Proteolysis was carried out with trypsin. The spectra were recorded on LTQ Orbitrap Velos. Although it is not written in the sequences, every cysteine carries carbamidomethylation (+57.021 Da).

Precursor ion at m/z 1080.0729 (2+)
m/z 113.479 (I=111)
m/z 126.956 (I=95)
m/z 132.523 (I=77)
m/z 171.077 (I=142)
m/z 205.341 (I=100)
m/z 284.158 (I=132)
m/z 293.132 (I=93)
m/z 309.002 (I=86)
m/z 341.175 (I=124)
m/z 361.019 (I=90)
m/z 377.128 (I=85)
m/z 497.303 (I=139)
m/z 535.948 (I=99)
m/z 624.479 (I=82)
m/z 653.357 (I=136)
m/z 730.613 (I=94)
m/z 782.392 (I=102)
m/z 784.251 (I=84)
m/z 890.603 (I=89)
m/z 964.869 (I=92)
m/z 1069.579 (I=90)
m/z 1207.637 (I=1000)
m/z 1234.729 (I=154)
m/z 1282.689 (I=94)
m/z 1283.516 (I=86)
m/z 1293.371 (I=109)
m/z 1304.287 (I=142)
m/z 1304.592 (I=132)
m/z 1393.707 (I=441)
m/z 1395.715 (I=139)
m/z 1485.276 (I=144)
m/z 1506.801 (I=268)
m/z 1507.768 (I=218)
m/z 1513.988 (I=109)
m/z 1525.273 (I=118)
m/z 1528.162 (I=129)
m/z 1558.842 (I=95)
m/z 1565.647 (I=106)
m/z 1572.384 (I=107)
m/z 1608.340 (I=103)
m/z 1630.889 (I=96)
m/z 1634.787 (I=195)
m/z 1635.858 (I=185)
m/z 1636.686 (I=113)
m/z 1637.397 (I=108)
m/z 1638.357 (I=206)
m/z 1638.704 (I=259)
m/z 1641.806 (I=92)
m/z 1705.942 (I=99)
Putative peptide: GLP(+15.99)GIAGALGEP(+15.99)GPLGISGPP(+15.99)GAR, probability 0.30
Labelled peaks: b3 (284.158), b4 (341.175), b8 (653.357), y13 (1207.637), y15 (1393.707), y16 (1506.801)